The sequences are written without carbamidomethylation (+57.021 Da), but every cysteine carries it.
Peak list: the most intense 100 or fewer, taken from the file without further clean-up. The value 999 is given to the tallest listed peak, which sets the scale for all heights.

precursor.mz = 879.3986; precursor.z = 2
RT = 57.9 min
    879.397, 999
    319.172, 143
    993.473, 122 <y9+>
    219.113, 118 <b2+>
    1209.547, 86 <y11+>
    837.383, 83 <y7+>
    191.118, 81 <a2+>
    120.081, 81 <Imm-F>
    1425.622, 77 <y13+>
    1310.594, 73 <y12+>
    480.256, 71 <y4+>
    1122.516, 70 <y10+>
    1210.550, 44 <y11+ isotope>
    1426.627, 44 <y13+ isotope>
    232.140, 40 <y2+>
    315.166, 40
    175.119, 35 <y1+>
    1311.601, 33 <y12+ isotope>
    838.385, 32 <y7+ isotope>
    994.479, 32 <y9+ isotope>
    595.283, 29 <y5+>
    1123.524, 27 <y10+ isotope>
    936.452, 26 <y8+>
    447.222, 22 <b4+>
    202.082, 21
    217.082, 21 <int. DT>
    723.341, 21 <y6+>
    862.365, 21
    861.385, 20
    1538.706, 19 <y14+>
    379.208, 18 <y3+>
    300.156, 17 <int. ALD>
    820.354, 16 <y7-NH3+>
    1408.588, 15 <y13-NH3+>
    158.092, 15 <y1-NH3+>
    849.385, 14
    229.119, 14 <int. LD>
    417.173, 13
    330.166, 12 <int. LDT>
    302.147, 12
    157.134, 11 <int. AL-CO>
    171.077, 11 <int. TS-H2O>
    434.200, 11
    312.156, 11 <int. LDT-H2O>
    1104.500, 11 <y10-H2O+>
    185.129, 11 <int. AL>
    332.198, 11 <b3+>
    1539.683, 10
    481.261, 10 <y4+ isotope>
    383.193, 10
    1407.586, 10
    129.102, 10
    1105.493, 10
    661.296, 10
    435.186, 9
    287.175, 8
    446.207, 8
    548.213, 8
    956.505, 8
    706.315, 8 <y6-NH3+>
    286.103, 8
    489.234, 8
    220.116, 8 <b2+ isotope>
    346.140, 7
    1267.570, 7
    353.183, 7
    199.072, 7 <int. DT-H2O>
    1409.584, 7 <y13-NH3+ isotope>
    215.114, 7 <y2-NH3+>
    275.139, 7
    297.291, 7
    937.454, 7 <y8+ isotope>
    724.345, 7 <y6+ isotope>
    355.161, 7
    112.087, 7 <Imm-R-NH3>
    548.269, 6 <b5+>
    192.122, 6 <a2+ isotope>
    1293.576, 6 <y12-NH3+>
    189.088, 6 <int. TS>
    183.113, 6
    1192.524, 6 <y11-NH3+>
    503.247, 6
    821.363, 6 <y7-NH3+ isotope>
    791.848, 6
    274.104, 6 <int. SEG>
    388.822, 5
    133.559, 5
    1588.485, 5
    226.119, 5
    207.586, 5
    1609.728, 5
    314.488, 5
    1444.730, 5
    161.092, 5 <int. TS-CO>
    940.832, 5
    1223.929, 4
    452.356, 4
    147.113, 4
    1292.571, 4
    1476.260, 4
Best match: FALDTSEGVNQDTFGR via the M+1 peak - probable, 90%
Explained intensity: 51%
Cleavages seen: 14 of 15
Measured neutral mass: 1756.783 Da (M+1 peak)
Residues whose order the peaks leave open: F1-A2

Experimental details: Sample: Homo sapiens. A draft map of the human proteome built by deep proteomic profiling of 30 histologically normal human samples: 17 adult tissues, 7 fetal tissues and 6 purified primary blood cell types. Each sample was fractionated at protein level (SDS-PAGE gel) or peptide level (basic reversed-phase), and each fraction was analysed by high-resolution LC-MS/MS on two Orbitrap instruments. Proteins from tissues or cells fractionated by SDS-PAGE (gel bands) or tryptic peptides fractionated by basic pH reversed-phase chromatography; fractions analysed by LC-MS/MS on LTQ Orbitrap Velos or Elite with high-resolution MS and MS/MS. The data were collected using HCD fragmentation.